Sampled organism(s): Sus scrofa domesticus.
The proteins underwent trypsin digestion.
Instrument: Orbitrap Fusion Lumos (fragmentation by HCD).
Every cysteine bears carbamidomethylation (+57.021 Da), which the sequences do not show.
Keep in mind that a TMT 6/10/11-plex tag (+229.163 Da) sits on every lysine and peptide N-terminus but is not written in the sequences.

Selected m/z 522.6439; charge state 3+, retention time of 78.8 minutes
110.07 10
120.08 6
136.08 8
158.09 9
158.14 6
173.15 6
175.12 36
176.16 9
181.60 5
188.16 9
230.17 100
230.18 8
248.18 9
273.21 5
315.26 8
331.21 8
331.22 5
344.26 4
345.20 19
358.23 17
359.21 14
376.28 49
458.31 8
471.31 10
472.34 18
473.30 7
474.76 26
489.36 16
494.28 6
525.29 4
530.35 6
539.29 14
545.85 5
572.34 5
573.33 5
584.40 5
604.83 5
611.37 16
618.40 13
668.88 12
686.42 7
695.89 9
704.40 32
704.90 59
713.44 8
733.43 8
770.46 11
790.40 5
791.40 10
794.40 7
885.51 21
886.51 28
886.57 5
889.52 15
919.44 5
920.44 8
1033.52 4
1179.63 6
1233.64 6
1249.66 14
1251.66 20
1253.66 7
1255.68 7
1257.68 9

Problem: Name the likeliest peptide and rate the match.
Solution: DMKDEIK (prob. 99%)

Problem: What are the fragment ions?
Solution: {"230.17": "whole tag", "376.28": "y1", "474.76": "b4(2+)", "345.20": "b1", "489.36": "y2", "611.37": "y6(2+)", "539.29": "b5(2+)", "618.40": "y3", "733.43": "y4", "545.85": "y5(2+)"}

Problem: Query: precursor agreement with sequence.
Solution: The computed m/z is 522.6440; the error is therefore -0.3 ppm.